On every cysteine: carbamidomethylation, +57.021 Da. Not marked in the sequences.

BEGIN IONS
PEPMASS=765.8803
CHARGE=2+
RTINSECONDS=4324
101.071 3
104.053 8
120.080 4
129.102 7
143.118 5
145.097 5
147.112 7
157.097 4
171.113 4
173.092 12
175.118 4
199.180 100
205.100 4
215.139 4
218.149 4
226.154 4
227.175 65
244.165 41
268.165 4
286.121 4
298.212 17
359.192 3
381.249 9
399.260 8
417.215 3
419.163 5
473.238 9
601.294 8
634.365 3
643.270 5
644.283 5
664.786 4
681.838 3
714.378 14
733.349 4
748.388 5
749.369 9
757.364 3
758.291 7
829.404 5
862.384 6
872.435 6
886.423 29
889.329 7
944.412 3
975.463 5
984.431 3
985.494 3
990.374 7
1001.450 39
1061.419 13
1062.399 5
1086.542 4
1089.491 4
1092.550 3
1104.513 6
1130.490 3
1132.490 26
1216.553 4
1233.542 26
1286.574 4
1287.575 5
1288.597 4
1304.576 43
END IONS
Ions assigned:
147.112	y1 +K
244.165	y2 +P
359.192	y3 +D
473.238	y4 +N
601.294	y5 +Q
714.378	y6 +L
829.404	y7 +D
886.423	y8 +G
1001.450	y9 +D
1132.490	y10 +M
1233.542	y11 +T
1304.576	y12 +A
227.175	b2 +LI
298.212	b3 +A
399.260	b4 +T
1287.575	b12
129.102	y1-H2O
226.154	y2-H2O
984.431	y9-NH3
1286.574	y12-H2O
644.283	y12-NH3^2
381.249	b4-H2O
199.180	a2
757.364	p-NH3^2
145.097	int. AT-CO
173.092	int. AT
417.215	int. IATM
101.071	Q immonium
104.053	M immonium
Plausible peptides:
1. LIATMDGDLQNDPK (prob. 99%)
Mods: none
Formula: C64H107N17O24S
Theoretical neutral mass: 1529.7396 Da
Backbone bonds with an ion: 12 of 13
Observed mass: 1529.746 Da
Stretches of unproven order: none

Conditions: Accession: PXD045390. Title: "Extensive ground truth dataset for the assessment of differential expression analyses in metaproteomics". Enzyme: trypsin. The spectra come from Orbitrap Exploris 480, and fragmentation was by HCD.